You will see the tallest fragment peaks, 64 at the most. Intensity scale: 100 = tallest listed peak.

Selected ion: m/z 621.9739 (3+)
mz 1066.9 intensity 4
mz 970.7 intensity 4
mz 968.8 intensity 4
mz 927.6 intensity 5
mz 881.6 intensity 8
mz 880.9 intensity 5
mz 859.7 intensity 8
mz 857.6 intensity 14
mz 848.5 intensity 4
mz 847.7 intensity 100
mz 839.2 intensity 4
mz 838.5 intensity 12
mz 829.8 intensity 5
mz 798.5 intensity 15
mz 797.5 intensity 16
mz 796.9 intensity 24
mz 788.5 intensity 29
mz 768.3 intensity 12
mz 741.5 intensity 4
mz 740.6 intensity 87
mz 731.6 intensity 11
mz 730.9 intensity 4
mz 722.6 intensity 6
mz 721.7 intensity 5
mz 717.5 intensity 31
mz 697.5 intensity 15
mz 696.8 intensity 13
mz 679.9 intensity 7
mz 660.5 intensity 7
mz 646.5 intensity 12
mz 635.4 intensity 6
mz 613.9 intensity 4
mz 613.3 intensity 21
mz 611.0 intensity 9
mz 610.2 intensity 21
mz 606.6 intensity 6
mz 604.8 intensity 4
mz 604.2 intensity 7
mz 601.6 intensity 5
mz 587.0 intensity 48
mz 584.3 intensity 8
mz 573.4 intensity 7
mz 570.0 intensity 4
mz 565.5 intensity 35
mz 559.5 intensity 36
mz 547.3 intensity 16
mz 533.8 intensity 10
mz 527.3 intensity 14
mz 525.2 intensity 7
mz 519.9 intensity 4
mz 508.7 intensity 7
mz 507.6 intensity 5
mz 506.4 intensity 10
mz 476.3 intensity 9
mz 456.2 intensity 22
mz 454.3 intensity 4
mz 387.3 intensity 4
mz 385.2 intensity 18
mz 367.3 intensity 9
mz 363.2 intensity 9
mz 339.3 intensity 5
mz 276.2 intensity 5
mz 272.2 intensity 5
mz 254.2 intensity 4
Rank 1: GITISTAH(+57.02)VEYETETR
Confidence in the match: 70%
Also possible: something unlisted (30%)
Neutral mass: 1862.900 Da
Fragment assignments:
mz 1066.9 intensity 4 "unassigned"
mz 970.7 intensity 4 "unassigned"
mz 968.8 intensity 4 "unassigned"
mz 927.6 intensity 5 "y7"
mz 881.6 intensity 8 "unassigned"
mz 880.9 intensity 5 "unassigned"
mz 859.7 intensity 8 "unassigned"
mz 857.6 intensity 14 "unassigned"
mz 848.5 intensity 4 "unassigned"
mz 847.7 intensity 100 "y14++"
mz 839.2 intensity 4 "unassigned"
mz 838.5 intensity 12 "b8"
mz 829.8 intensity 5 "unassigned"
mz 798.5 intensity 15 "unassigned"
mz 797.5 intensity 16 "unassigned"
mz 796.9 intensity 24 "y13++"
mz 788.5 intensity 29 "unassigned"
mz 768.3 intensity 12 "unassigned"
mz 741.5 intensity 4 "unassigned"
mz 740.6 intensity 87 "y12++"
mz 731.6 intensity 11 "y12-H2O++"
mz 730.9 intensity 4 "unassigned"
mz 722.6 intensity 6 "unassigned"
mz 721.7 intensity 5 "unassigned"
mz 717.5 intensity 31 "unassigned"
mz 697.5 intensity 15 "unassigned"
mz 696.8 intensity 13 "y11++"
mz 679.9 intensity 7 "b12++"
mz 660.5 intensity 7 "unassigned"
mz 646.5 intensity 12 "y10++"
mz 635.4 intensity 6 "y5"
mz 613.9 intensity 4 "unassigned"
mz 613.3 intensity 21 "unassigned"
mz 611.0 intensity 9 "unassigned"
mz 610.2 intensity 21 "unassigned"
mz 606.6 intensity 6 "unassigned"
mz 604.8 intensity 4 "unassigned"
mz 604.2 intensity 7 "unassigned"
mz 601.6 intensity 5 "unassigned"
mz 587.0 intensity 48 "unassigned"
mz 584.3 intensity 8 "unassigned"
mz 573.4 intensity 7 "b6"
mz 570.0 intensity 4 "unassigned"
mz 565.5 intensity 35 "y14+++"
mz 559.5 intensity 36 "unassigned"
mz 547.3 intensity 16 "unassigned"
mz 533.8 intensity 10 "b10++"
mz 527.3 intensity 14 "unassigned"
mz 525.2 intensity 7 "unassigned"
mz 519.9 intensity 4 "unassigned"
mz 508.7 intensity 7 "unassigned"
mz 507.6 intensity 5 "unassigned"
mz 506.4 intensity 10 "y4"
mz 476.3 intensity 9 "unassigned"
mz 456.2 intensity 22 "unassigned"
mz 454.3 intensity 4 "b5-H2O"
mz 387.3 intensity 4 "y3-H2O"
mz 385.2 intensity 18 "b4"
mz 367.3 intensity 9 "b4-H2O"
mz 363.2 intensity 9 "unassigned"
mz 339.3 intensity 5 "unassigned"
mz 276.2 intensity 5 "y2"
mz 272.2 intensity 5 "b3"
mz 254.2 intensity 4 "unassigned"

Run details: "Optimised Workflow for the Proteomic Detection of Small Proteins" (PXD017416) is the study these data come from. The sample under study is from Bacillus subtilis subsp. subtilis str. 168. The protease used was trypsin. The peptide ions were fragmented by CID. Expect fragment mass errors of up to 0.5 m/z.